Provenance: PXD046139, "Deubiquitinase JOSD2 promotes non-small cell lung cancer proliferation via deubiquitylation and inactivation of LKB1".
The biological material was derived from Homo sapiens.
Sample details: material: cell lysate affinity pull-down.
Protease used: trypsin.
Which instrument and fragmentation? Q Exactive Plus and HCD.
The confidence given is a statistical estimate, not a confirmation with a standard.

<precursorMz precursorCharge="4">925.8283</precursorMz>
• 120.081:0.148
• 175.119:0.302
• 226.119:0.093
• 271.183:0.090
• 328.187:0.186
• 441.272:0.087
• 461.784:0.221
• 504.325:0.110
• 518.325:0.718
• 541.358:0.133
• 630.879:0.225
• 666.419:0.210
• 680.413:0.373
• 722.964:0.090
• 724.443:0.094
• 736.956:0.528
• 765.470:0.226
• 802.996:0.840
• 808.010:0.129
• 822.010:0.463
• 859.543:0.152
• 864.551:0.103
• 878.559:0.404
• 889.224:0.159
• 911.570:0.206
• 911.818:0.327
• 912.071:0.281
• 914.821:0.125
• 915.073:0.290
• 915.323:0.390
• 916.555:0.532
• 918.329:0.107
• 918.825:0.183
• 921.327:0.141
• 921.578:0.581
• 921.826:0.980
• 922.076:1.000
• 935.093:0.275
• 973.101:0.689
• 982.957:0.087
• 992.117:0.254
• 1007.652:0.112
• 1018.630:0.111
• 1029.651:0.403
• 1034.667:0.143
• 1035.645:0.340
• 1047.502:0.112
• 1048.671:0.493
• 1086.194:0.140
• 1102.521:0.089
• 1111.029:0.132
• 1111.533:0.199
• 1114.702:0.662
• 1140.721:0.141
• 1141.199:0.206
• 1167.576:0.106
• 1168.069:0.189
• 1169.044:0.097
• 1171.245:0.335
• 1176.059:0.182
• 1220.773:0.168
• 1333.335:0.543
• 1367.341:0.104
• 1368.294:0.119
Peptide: RRPLSQLALPQVLGLILNLPSPVSLGLLSLPLRR (90%)
Chemical formula: C170H299N49O42
Protein's organism: Homo sapiens
Stretches of unproven order: R1-A8, P10-Q11, P20-S21, P22-G26, L27-L30, P31-R33
Identified fragments:
922.076: parent-NH3⁴⁺+2i
921.826: parent-NH3⁴⁺+i
802.996: y(15)²⁺
518.325: b(9)²⁺
973.101: y(18)²⁺
1114.702: y(21)²⁺
921.578: parent-NH3⁴⁺
1333.335: y(25)²⁺
916.555: y(17)²⁺
736.956: b(13)²⁺
1048.671: b(19)²⁺
822.010: b(15)²⁺
878.559: b(16)²⁺
1029.651: y(19)²⁺
680.413: b(12)²⁺
1035.645: b(9)
1171.245: y(22)²⁺
175.119: y(1)
935.093: b(17)²⁺
992.117: b(18)²⁺
765.470: b(14)²⁺
630.879: b(11)²⁺
461.784: b(8)²⁺
1176.059: b(33)³⁺
1220.773: y(23)²⁺
889.224: y(25)³⁺
859.543: y(16)²⁺
921.327: parent-H2O⁴⁺
1140.721: b(21)²⁺
1086.194: y(20)²⁺
541.358: y(4)
1007.652: y(9)-NH3
1018.630: b(9)-NH3
504.325: y(9)-NH3²⁺
1367.341: b(26)²⁺
724.443: y(6)-NH3
226.119: internal PQ
271.183: y(4)²⁺